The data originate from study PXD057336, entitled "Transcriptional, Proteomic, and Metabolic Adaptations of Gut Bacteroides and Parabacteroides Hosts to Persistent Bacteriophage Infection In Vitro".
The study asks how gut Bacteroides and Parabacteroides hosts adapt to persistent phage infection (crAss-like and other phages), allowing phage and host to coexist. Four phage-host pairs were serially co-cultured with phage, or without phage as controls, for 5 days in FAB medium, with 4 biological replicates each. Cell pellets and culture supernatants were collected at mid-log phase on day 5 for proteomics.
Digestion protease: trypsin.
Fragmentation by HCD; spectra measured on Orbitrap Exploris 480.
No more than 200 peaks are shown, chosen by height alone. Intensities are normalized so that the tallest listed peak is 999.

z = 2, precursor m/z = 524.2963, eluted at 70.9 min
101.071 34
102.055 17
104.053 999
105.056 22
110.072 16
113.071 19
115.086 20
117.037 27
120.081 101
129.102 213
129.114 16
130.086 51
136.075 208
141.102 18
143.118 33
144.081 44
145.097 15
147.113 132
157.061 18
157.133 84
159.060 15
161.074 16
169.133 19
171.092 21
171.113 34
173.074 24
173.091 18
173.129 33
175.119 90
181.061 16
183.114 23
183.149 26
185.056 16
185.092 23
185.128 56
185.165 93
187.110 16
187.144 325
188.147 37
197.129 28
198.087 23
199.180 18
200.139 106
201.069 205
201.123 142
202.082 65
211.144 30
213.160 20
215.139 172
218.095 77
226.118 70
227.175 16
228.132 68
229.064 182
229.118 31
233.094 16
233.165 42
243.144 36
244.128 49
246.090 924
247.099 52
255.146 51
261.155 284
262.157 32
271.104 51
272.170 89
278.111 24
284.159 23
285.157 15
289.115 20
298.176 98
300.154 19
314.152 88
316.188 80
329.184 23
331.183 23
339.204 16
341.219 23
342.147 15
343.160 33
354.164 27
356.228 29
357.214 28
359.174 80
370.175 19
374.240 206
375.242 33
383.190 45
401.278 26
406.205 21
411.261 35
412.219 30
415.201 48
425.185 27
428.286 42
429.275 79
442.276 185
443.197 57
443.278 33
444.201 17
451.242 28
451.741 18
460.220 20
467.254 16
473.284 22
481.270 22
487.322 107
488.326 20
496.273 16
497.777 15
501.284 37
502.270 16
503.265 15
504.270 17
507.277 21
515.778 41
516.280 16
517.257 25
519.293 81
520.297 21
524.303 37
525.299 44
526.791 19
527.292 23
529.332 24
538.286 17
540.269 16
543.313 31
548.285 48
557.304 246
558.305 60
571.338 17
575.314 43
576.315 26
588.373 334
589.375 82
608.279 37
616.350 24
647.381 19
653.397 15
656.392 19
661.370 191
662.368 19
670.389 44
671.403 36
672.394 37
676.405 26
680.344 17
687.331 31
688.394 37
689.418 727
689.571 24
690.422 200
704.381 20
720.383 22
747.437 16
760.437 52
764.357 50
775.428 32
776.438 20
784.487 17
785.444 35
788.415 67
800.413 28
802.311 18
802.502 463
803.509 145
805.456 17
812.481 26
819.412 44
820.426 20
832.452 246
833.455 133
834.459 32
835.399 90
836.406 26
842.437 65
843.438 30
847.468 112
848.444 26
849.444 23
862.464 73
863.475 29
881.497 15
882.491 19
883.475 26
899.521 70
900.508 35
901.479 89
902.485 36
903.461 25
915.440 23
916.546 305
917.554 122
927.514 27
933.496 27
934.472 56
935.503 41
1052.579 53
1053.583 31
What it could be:
1. MNITTLLNK | secure, 99%
Modified residues: none
Mass error: -1.3 ppm
Share of listed intensity explained: 54%
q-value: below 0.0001
Measured neutral mass: 1046.578 Da
Residues whose order the peaks leave open: none
Fragment ions:
104.053  imm. M
105.056  imm. M isotope
129.102  y1-H2O
130.086  y1-NH3
147.113  y1
187.144  int IT-CO
188.147  int IT-CO isotope
197.129  int IT-H2O
199.180  int LL-CO
200.139  int NI-CO
215.139  int IT
218.095  a2
227.175  int LL
228.132  int NI
229.064  b2-NH3
243.144  y2-H2O
244.128  y2-NH3
246.090  b2
261.155  y2
262.157  y2 isotope
298.176  int ITT-H2O
316.188  int ITT
329.184  int NIT
331.183  a3
341.219  int LLN
342.147  b3-NH3
356.228  y3-H2O
357.214  y3-NH3
359.174  b3
374.240  y3
375.242  y3 isotope
443.197  b4-NH3
444.201  b4-NH3 isotope
460.220  b4
487.322  y4
488.326  y4 isotope
515.778  precursor-NH3++
516.280  precursor-NH3++ isotope
588.373  y5
589.375  y5 isotope
671.403  y6-H2O
672.394  y6-NH3
689.418  y6
690.422  y6 isotope
784.487  y7-H2O
802.502  y7
803.509  y7 isotope
883.475  b8-H2O
899.521  y8-NH3
901.479  b8
902.485  b8 isotope
916.546  y8
917.554  y8 isotope